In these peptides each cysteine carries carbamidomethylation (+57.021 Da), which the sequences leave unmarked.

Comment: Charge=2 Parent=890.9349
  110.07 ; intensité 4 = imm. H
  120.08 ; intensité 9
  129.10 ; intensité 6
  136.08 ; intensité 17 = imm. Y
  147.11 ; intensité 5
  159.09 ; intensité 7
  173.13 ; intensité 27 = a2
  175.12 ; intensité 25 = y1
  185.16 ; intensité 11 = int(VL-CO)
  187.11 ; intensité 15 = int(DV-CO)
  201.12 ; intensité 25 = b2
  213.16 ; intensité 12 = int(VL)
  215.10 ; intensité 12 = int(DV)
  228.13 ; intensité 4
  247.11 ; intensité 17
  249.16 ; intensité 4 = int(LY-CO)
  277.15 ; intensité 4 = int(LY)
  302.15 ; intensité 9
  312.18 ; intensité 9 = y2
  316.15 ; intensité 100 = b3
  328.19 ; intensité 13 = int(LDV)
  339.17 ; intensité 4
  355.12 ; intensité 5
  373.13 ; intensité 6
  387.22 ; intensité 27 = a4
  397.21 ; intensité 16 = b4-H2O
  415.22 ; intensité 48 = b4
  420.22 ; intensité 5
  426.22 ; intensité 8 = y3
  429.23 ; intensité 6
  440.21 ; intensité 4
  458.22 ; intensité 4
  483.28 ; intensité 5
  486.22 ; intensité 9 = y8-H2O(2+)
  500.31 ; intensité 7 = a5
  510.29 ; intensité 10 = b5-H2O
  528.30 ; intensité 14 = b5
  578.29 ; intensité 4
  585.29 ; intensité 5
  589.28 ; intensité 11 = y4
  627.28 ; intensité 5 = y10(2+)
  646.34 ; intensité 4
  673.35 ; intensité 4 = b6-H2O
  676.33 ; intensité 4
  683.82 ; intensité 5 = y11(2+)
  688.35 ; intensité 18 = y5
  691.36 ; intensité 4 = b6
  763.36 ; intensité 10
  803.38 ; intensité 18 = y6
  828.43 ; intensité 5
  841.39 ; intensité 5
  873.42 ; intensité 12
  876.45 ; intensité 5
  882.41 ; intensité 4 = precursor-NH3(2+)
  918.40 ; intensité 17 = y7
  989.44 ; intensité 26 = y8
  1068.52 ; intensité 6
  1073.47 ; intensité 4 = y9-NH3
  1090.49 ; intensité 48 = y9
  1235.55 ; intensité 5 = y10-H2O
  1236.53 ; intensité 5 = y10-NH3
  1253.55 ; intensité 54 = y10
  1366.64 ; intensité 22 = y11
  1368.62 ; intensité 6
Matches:
* SLDVLYTADDVYNHR: fairly confident
Modifications: none; Molecular formula: C78H117N21O27; Precursor mass error: +7.0 ppm; Share of listed intensity explained: 80%; Cleavages seen: 13 of 14; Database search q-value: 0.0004; Neutral mass: 1779.855 Da; Order not fixed by the main ion series: S1-L2

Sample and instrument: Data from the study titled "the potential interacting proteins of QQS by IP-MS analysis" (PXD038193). Source organism: Arabidopsis thaliana. Cleavage enzyme: trypsin. Instrument = LTQ; fragmentation = HCD.